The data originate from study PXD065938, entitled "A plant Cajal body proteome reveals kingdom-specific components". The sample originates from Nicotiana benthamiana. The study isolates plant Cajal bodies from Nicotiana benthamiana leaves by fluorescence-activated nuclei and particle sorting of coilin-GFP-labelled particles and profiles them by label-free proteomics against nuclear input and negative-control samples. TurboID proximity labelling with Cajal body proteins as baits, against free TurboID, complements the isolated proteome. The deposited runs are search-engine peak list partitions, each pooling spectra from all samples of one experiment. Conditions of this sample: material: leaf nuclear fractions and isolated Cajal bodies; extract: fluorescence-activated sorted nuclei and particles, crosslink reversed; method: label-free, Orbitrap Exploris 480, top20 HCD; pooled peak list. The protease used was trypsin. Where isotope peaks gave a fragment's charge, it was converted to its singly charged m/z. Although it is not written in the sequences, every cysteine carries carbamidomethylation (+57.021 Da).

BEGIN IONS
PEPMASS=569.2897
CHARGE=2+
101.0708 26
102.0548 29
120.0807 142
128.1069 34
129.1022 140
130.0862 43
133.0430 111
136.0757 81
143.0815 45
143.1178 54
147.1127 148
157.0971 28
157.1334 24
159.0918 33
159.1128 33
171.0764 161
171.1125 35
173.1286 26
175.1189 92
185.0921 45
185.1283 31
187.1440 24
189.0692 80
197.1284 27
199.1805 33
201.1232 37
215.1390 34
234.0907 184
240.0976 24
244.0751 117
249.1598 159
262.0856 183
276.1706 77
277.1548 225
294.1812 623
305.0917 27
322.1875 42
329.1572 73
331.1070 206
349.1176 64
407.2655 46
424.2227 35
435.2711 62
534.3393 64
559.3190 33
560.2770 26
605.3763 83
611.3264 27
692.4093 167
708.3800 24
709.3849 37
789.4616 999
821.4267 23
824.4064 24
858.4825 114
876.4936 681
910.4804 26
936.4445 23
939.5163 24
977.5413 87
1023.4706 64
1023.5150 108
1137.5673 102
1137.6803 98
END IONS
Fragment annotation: 120.0807 = imm F, 133.0430 = a1, 143.1178 = internal AV-CO, 157.0971 = internal SP-CO, 171.1125 = internal AV, 175.1189 = y1, 185.0921 = internal SP, 234.0907 = a2, 244.0751 = b2-H2O, 262.0856 = b2, 322.1875 = y2, 331.1070 = b3-H2O, 349.1176 = b3, 435.2711 = y3, 534.3393 = y4, 605.3763 = y5, 692.4093 = y6, 789.4616 = y7, 858.4825 = y8-H2O, 876.4936 = y8, 977.5413 = y9, 1137.5673 = prec
Putative peptide: CTSPSAVIFR 99%
Mods: only the fixed ones
Matched intensity: 56%
Bond coverage: 9 of 9